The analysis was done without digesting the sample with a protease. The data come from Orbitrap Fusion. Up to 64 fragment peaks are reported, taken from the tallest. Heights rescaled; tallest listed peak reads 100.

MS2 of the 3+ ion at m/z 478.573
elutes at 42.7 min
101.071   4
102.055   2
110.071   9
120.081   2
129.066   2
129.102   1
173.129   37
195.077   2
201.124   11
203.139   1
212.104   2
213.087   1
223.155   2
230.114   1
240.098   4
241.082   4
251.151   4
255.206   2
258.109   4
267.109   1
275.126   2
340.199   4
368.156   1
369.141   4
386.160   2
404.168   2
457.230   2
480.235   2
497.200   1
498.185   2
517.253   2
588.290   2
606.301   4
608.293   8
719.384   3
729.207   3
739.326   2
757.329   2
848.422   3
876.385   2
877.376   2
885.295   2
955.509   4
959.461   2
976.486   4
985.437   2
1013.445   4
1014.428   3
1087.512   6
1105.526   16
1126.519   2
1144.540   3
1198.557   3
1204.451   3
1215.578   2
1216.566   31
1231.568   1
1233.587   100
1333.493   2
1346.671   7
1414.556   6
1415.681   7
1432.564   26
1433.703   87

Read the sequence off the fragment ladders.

From precursor m/z 478.573 and charge 3+, the neutral mass comes to 1432.697 Da.

The y ladder begins at 19.018 (water plus a proton) and is read from the C-terminus:
y2 203.139: +184.121 = a gap, perhaps A + L/I
y3 340.199: +137.060 = H
y5 606.301: +266.102 = a gap, perhaps E + H
y6 719.384: +113.083 = L/I
y7 848.422: +129.038 = E
y8 976.486: +128.064 = Q
y9 1105.526: +129.040 = E
y10 1233.587: +128.061 = Q
y11 1346.671: +113.084 = L/I
Remaining mass between the last y ion and MH+: 87.03 = S

With a proton (1.007) as the starting point, the b ladder from the N-terminus reads:
b2 201.124: +200.117 = a gap, perhaps L/I + S, or T + V
b? 1231.568: +1030.444 = a gap, not read here
MH+ less water exceeds the last b ion by 184.13, corresponding to a gap, perhaps A + L/I

The steps fix SLQEQEL<266.102>H<184.121>, where a mass stands for residues that they leave open. I and L are not distinguished.

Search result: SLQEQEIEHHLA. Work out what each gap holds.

The gap of 266.102 is EH, calculated 266.102.
The gap of 184.121 is LA, calculated 184.121.
Peptide mass: 1432.695 Da (calculated).

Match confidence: 99%
Marked peaks: immonium Q 101.071, immonium E 102.055, immonium H 110.071, a2 173.129, b2 201.124, y2 203.139, int(HL-CO) 223.155, int(QE-CO) 230.114, int(QE-H2O) 240.098, int(HL) 251.151, int(QE) 258.109, int(EH) 267.109, int(HH) 275.126, y3 340.199, int(EHH-H2O) 386.160, int(EHH) 404.168, y8-NH3++ 480.235, int(IEHH) 517.253, y5-H2O 588.290, y5 606.301, y10-H2O++ 608.293, y6 719.384, y7 848.422, y8-NH3 959.461, y8 976.486, y9-H2O 1087.512, y9 1105.526, y10-H2O 1215.578, y10-NH3 1216.566, b10 1231.568, y10 1233.587, y11 1346.671, prec 1433.703